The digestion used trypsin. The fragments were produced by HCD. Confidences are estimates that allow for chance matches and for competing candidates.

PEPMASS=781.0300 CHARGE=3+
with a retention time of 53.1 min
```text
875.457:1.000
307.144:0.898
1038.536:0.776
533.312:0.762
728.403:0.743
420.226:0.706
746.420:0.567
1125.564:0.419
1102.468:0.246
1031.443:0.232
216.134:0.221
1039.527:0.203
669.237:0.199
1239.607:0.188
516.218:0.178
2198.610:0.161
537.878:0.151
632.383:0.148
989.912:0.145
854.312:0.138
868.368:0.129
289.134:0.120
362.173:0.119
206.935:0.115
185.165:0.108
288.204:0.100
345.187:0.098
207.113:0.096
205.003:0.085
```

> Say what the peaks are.
y2 307.144
y3 420.226
y4 533.312
y5 632.383
y6 746.420
y7 875.457
y8 1038.536
y9 1125.564
y10 1239.607
b9 1031.443
b9++ 516.218
b10 1102.468
y2-H2O 289.134
b3-H2O 345.187
a2 207.113
int SK 216.134
int PPEDDD 669.237

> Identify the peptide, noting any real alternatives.
FSKPPEDDDANSYENVLIC(+57.02)K (confidence 0.99)